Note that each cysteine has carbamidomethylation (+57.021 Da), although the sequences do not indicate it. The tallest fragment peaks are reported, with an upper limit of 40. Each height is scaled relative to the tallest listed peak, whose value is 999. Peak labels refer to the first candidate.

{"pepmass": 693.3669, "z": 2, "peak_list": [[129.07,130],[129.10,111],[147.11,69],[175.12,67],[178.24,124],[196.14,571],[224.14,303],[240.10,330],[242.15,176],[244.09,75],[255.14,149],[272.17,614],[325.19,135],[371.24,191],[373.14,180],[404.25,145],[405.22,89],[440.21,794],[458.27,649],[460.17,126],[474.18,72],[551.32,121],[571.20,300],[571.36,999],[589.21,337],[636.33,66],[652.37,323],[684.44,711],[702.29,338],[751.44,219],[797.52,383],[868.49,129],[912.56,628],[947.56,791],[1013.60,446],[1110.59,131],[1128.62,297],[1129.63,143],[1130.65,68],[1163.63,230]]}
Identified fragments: y(5)+ 571.36; y(6)+ 684.44; y(4)+ 458.27; y(8)+ 912.56; y(2)+ 272.17; y(9)+ 1013.60; y(7)+ 797.52; b(6)+ 702.29; b(5)+ 589.21; b(2)-H2O+ 240.10; b(5)-H2O+ 571.20; y(10)+ 1128.62; y(3)+ 371.24; b(3)+ 373.14; y(2)-NH3+ 255.14; int QDTD 460.17; int QD 244.09; b(4)+ 474.18; y(1)+ 175.12
ID: (ac)-SQDTDLIISVPR - 99%
Modified residues: acetylation on the N-terminus
Formula: C59H100N16O22
Monoisotopic mass: 1384.7198 Da
Intensity explained: 59%
Bonds covered: 10 of 11
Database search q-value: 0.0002
Taxon: Trichoplusia ni
Measured neutral mass: 1384.719 Da

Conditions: The study covers Spodoptera frugiperda and Trichoplusia ni. Recorded for this sample: strain: High Five; material: cells; extract: tryptic peptides, high pH reversed-phase prefractionated; method: MaxQuant Andromeda peak list, HCD FTMS. The digesting enzyme was trypsin. The peak lists were processed by MaxQuant, which moves fragments of known charge to their 1+ m/z.